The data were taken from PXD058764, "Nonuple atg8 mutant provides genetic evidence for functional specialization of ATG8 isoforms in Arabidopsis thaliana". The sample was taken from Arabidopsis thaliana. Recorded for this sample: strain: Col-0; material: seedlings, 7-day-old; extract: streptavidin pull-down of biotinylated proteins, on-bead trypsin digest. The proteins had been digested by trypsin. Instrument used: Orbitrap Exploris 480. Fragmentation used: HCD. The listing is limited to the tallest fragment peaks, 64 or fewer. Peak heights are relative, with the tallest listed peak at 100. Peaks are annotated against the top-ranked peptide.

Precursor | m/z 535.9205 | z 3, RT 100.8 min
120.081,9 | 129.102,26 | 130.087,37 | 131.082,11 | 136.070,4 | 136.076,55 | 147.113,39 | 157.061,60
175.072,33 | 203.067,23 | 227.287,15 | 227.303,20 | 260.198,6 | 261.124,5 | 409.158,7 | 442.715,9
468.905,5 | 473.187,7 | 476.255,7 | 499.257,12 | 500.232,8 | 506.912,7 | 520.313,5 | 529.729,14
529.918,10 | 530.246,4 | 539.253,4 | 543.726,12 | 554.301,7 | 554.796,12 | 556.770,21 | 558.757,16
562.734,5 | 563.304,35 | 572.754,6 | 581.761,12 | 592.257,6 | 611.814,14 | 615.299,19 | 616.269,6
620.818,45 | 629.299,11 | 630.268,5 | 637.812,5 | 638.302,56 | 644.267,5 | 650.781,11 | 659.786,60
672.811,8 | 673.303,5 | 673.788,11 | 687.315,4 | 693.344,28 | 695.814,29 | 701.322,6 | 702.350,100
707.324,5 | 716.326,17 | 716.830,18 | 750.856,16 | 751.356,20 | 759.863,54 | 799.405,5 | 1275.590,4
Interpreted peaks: no ion series assigned
Peptide matches: unassigned